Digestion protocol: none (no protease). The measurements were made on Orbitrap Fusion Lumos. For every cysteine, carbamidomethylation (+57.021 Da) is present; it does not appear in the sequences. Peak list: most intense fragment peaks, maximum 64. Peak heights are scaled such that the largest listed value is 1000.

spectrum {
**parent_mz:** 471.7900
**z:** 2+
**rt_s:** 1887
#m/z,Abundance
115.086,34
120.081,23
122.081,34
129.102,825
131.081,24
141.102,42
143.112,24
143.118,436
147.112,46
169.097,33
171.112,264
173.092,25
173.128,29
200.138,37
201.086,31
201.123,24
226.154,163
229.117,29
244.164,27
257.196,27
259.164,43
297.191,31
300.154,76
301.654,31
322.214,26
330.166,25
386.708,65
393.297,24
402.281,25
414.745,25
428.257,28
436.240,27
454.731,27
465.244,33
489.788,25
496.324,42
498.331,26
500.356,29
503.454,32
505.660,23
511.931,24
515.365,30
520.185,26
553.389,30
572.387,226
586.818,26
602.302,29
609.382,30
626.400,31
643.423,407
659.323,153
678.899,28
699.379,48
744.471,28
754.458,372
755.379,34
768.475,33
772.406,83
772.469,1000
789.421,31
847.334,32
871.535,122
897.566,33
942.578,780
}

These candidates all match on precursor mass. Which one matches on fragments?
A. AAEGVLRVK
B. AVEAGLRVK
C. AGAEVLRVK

Which one? B, AVEAGLRVK.

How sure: 0.99
Annotation: {"129.102": "y(1)-H2O", "143.118": "a(2)", "147.112": "y(1)", "171.112": "b(2)", "173.092": "int(EA-CO)", "201.086": "int(EA)", "201.123": "int(VE-CO)", "229.117": "int(VE)", "300.154": "b(3)", "322.214": "y(6)^2+", "402.281": "y(3)", "515.365": "y(4)", "572.387": "y(5)", "626.400": "y(6)-NH3", "643.423": "y(6)", "754.458": "y(7)-H2O", "772.469": "y(7)", "871.535": "y(8)"}
Looks chimeric with: AVIGHFNGK [z=2] - y(4) 465.244, y(5) 602.302, y(6) 659.323, y(7) 772.406